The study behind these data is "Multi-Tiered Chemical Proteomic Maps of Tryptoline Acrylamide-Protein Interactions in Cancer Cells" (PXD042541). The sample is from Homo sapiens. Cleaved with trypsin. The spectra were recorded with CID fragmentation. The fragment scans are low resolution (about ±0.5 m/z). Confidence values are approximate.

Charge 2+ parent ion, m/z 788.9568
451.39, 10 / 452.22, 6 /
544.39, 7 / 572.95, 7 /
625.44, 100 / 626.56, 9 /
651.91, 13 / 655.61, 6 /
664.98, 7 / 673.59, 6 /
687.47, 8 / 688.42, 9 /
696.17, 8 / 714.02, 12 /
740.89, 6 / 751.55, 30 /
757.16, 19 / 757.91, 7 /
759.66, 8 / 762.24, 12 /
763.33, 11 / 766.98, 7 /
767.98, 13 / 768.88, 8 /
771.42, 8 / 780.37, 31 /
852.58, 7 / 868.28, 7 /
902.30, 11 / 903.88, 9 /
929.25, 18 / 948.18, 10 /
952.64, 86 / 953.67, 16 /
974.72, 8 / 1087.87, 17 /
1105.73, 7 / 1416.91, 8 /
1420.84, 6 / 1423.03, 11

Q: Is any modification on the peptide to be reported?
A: Yes, it has a TMTpro tag on the N-terminus.

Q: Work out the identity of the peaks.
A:
b8++: 572.95
b11++: 687.47
b12++: 751.55
p-H2O++: 780.37
b5: 903.88
b6: 974.72
b7: 1087.87

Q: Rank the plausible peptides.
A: [+304.2071]-RLSELALGTGAQG
Confidence: 99%

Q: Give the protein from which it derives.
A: [F-actin]-monooxygenase MICAL1 (MICAL1, Q8TDZ2), residues 1055 to 1067.

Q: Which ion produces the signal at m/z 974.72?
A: The signal at m/z 974.72 corresponds to b6, namely the first 6 residues (RLSELA), charge 1+.